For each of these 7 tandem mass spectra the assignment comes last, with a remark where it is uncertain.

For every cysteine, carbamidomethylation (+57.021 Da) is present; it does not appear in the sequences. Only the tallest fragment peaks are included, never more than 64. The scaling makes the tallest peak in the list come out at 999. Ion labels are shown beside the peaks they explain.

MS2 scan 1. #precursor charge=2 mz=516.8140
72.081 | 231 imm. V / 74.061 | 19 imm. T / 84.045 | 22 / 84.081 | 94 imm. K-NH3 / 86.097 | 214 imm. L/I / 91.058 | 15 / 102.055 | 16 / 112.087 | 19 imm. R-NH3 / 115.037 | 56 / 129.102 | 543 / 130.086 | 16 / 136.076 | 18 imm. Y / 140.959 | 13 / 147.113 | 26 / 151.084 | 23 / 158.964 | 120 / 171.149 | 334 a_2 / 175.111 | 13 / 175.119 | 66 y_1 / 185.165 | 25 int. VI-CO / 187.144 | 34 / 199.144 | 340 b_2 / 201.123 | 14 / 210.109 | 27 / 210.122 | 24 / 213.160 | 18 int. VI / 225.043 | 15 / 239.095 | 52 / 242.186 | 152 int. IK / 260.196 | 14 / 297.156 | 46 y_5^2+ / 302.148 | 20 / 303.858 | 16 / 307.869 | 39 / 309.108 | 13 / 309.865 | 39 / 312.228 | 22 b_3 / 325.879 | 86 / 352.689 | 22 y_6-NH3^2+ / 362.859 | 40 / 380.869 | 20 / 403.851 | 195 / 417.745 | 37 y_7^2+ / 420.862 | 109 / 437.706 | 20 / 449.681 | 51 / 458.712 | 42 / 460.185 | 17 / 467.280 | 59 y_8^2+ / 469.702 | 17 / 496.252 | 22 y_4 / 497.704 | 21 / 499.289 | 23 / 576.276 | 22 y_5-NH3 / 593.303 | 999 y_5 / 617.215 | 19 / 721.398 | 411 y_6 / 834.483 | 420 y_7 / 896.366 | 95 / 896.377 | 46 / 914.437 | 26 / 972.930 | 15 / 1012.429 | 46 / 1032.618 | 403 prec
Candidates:
#1 VVIKPYGTR (confident)
Formula: C48H81N13O12
Precursor error: +0.7 ppm
Explained intensity: 66%
Bond coverage: 6 of 8
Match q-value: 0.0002
Protein: Large ribosomal subunit protein uL6 (rpl6p, A0A060HGG4)

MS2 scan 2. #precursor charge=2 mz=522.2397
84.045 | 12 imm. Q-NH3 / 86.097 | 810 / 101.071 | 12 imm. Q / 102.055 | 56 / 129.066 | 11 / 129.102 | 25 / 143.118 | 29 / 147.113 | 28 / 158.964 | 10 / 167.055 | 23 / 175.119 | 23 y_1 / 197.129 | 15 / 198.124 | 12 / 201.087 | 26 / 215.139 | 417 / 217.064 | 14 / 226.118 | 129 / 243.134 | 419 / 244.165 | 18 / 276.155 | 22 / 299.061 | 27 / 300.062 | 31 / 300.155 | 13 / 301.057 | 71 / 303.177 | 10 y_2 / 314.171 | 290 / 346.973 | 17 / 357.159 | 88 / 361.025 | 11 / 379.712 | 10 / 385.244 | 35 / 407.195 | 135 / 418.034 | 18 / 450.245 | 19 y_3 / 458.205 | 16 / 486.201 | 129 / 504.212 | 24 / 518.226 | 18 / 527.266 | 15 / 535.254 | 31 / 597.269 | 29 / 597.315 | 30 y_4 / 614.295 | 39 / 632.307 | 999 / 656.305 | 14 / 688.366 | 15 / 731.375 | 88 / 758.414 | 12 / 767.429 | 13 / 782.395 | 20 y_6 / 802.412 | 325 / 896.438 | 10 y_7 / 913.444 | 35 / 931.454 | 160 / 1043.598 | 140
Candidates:
#1 M[+15.9949]NGQFFQR (fairly confident)
Formula: C45H66N14O13S
Precursor error: -0.6 ppm
Explained intensity: 3%
Bond coverage: 6 of 7
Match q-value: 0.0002
Protein: DUF3198 domain-containing protein (NVIE_008690, A0A060HNF2)

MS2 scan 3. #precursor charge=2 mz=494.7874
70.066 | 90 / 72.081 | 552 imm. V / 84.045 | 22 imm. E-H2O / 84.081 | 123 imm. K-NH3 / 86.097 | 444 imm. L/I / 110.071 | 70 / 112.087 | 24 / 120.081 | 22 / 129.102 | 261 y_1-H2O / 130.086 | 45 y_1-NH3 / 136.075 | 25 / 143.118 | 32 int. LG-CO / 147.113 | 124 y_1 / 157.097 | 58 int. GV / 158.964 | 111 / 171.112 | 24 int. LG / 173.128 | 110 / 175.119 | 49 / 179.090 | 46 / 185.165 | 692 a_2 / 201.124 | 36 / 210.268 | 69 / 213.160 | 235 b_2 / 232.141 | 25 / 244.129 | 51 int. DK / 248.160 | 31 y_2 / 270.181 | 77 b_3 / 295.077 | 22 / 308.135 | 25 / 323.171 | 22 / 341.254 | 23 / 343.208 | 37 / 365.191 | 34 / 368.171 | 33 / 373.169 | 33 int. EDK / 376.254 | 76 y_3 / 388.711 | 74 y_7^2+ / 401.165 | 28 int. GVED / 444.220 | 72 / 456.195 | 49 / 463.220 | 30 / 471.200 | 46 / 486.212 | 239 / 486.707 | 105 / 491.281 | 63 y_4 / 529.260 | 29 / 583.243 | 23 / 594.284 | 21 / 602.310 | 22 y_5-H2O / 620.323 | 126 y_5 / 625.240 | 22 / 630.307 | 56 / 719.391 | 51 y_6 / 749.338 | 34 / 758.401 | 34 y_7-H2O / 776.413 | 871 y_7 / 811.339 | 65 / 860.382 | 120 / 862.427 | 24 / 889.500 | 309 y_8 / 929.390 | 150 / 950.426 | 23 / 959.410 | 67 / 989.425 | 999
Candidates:
#1 VLGVEDKTK (confident)
Formula: C43H77N11O15
Precursor error: +0.2 ppm
Explained intensity: 59%
Bond coverage: 8 of 8
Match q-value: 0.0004
Protein: Large-conductance mechanosensitive ion channel (mscL, A0A060HFI0)

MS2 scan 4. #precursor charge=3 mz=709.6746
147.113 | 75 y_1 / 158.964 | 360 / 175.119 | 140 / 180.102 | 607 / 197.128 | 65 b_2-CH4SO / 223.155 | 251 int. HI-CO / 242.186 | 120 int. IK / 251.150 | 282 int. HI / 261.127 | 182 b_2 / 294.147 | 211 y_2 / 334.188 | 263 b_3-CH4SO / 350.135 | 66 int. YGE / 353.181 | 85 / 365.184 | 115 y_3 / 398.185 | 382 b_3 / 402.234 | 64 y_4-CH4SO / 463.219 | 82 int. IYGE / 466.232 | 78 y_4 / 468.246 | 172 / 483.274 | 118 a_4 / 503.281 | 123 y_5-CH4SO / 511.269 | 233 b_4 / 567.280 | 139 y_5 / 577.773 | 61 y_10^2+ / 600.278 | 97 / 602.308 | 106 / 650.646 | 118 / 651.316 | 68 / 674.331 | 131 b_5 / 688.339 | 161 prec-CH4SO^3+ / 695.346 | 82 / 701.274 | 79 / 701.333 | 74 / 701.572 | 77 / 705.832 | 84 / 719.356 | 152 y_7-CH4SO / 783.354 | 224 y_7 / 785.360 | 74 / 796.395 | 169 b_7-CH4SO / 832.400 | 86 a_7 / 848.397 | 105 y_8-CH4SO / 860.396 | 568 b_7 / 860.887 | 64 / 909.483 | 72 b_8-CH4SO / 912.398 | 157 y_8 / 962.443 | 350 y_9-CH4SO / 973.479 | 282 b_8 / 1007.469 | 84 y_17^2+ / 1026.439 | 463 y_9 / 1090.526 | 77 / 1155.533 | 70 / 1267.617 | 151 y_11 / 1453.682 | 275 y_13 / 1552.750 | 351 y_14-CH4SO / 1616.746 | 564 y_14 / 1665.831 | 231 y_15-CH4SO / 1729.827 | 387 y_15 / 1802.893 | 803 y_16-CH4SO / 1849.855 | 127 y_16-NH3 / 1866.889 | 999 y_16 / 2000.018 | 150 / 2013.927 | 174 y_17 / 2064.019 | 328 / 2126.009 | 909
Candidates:
#1 IM[+15.9949]HIYGEIKNESETTAM[+15.9949]K (confident)
Formula: C90H147N23O32S2
Precursor error: -0.2 ppm
Explained intensity: 72%
Bond coverage: 15 of 17
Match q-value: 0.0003
Protein: Uncharacterized protein (NVIE_000620, A0A060HFU0)

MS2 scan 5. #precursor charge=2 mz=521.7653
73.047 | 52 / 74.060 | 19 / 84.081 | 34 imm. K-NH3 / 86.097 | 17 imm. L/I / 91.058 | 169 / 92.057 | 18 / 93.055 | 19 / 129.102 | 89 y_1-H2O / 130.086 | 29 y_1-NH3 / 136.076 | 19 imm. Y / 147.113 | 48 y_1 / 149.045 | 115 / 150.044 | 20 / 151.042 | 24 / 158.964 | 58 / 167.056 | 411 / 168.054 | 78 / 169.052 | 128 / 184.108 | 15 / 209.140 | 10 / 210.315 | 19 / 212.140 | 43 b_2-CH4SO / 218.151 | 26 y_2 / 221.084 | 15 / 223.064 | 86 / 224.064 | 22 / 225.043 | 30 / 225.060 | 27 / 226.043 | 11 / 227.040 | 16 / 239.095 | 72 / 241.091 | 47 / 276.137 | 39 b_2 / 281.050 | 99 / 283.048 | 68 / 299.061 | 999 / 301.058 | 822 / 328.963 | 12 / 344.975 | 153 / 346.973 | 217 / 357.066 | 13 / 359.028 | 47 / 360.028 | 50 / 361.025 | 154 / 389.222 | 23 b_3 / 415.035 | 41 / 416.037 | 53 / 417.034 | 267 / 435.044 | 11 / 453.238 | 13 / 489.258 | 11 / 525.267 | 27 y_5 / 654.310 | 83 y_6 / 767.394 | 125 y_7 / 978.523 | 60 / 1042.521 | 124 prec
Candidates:
#1 M[+15.9949]KIEGSYAK (fairly confident)
Formula: C45H75N11O15S
Precursor error: -0.4 ppm
Explained intensity: 14%
Bond coverage: 5 of 8
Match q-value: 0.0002
Protein: Large ribosomal subunit protein uL11 (rpl11p, A0A060HVY1)

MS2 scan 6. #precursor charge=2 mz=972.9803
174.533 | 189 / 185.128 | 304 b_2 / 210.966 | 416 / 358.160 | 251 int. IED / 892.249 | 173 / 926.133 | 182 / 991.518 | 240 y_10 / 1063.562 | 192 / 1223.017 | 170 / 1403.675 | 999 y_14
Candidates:
#1 LAIEDPEDADGNAIFGAVK (tentative)

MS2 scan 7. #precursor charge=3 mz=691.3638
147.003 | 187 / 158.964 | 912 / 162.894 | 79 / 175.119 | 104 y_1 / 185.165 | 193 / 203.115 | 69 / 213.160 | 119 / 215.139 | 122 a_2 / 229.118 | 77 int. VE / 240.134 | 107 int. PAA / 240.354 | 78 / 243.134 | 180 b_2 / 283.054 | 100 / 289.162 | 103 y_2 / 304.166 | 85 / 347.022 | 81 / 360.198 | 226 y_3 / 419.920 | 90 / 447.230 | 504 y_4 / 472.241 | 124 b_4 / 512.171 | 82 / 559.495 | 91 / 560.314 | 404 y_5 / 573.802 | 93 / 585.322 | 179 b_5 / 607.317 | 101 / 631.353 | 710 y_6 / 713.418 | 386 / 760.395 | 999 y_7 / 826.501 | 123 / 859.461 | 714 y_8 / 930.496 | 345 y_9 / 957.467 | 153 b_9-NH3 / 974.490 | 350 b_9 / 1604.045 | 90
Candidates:
#1 LETQIFNAGPAAVEALSANR (confident)
Formula: C90H146N26O30
Precursor error: -0.1 ppm
Explained intensity: 65%
Bond coverage: 13 of 19
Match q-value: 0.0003
Protein: ABC uptake transporter, substrate-binding protein (NVIE_028050, A0A060HUG7)

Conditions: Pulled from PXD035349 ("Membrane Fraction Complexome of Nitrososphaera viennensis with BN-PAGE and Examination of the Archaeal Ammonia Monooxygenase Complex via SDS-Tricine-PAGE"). The sample was prepared from Nitrososphaera viennensis EN76. The sample was digested using trypsin. These spectra were measured on Q Exactive HF. Multiply charged fragments may be listed at their singly charged m/z, since the data were charge-deconvoluted.